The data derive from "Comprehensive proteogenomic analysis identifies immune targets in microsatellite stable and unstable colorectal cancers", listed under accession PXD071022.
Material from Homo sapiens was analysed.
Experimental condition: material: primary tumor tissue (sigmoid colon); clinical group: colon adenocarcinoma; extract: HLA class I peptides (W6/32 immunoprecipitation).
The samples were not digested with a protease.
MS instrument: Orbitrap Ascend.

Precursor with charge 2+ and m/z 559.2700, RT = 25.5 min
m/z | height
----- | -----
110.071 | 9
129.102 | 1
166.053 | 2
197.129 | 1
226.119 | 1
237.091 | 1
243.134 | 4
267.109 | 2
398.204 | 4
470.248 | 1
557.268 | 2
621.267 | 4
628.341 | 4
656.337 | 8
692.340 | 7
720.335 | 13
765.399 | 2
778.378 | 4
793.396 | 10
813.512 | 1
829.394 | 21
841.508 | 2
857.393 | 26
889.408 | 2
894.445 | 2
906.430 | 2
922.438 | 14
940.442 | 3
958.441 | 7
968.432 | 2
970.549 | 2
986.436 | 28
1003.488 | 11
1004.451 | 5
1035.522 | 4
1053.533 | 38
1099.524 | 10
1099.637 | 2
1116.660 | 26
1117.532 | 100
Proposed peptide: RETSM[Oxidation]VHEL (confidence 99%)
Modifications: oxidation on M5
Chemical formula: C45H76N14O17S
Calculated monoisotopic mass: 1116.5234 Da
Error: +1.9 ppm
Intensity explained: 67%
Bond coverage: 4 of 8
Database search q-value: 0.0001
From protein: Protein transport protein Sec61 subunit alpha isoform 1 (SEC61A1, P61619)
Location: 405-413
Identified fragments: parent+ = 1117.532; b8+ = 986.436; b7+ = 857.393; a7+ = 829.394; b8-CH4SO+ = 922.438; b6+ = 720.335; b7-CH4SO+ = 793.396; H immonium = 110.071; b6-CH4SO+ = 656.337; a6+ = 692.340; a8+ = 958.441; y3+ = 398.204; y2-H2O+ = 243.134; b5+ = 621.267; b5-CH4SO+ = 557.268; b8-H2O+ = 968.432